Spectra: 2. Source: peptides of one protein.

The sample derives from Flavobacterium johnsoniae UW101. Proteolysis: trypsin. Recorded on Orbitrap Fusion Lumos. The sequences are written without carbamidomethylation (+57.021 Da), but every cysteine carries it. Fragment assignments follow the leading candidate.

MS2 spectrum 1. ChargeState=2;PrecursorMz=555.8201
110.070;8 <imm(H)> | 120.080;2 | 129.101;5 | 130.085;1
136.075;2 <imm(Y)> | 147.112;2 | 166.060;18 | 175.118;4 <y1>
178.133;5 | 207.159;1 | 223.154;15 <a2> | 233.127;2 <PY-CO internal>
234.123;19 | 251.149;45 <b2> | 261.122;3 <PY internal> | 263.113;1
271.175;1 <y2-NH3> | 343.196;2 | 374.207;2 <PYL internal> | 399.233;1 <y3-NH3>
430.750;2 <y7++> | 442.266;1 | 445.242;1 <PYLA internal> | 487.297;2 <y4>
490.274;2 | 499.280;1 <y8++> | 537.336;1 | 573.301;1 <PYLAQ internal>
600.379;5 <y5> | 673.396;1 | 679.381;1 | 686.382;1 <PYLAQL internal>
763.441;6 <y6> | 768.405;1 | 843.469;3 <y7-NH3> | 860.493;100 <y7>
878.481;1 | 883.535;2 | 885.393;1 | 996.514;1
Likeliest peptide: LHPYLAQLR [firm, 99%]

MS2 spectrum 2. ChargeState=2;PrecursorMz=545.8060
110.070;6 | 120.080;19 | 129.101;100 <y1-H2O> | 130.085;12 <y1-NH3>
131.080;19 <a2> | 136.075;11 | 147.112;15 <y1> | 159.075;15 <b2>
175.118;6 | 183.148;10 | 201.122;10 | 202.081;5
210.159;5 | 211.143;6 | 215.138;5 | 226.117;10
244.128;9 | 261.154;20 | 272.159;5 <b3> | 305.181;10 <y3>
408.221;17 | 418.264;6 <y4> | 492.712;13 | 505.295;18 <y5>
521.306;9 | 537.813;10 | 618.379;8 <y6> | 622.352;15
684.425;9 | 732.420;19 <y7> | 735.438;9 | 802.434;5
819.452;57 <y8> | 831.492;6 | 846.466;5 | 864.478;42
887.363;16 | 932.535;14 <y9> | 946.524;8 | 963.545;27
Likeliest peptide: SAISNLSLGTK [firm, 99%]
Apparently also in the isolation window: KVELTLFNK/2 at m/z 546.32, with y2 261.154, y3 408.221, y4 521.306, y5 622.352, b6 684.425, y6 735.438, b7 831.492, y7 864.478, y8 963.545

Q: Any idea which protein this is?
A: Ribulokinase (Fjoh_1119, A5FKW1).

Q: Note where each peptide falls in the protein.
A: LHPYLAQLR (226-234), SAISNLSLGTK (416-426).

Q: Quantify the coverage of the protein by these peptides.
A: Coverage by residue: 20 of 563 (4%).